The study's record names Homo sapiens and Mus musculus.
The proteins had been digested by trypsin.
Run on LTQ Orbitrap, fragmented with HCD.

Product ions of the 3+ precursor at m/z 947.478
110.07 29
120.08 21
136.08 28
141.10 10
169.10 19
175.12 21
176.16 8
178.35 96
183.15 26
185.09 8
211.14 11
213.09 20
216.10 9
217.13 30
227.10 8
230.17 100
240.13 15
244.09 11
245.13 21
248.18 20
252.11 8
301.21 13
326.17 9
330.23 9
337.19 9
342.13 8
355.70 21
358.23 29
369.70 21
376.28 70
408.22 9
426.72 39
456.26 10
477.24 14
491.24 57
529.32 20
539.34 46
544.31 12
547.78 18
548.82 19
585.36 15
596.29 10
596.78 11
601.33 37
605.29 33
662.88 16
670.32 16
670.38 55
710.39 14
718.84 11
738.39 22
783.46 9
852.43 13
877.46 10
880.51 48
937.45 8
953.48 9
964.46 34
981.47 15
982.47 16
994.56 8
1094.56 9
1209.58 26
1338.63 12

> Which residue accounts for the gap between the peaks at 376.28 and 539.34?
Gap: 163.06 | Match: tyrosine (Y) | Residue mass: 163.06

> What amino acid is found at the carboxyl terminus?
The residue is lysine (K).

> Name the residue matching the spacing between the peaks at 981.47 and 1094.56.
They sit 113.09 apart, and that matches leucine or isoleucine (L/I) (residue mass 113.08).

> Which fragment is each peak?
immonium H 110.07, immonium F 120.08, immonium Y 136.08, internal-PI-CO 183.15, internal-PI 211.14, internal-TN 216.10, internal-PF-CO 217.13, internal-EP 227.10, tag ion 230.17, internal-NE 244.09, internal-PF 245.13, internal-HN 252.11, a1 330.23, internal-DEP 342.13, b1 358.23, b4^2 369.70, y1 376.28, b5^2 426.72, b6^2 491.24, y2 539.34, b2 544.31, b7^2 547.78, b8-H2O^2 596.29, b8-NH3^2 596.78, b3 601.33, b8^2 605.29, y3 670.38, a4 710.39, b4 738.39, y4 783.46, b5 852.43, y5 880.51, a6 953.48, b6 981.47, b6 iso1 982.47, y6 994.56, b7 1094.56, b8 1209.58, b9 1338.63

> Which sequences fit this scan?
[TMT6plex]-QWGHNELDEPFYTNPIMYK[TMT6plex] [0.99]

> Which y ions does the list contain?
y1, y2, y3, y4, y5 and y6.

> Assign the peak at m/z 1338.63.
m/z 1338.63, ion b9, the first 9 residues (QWGHNELDE), charge 1+.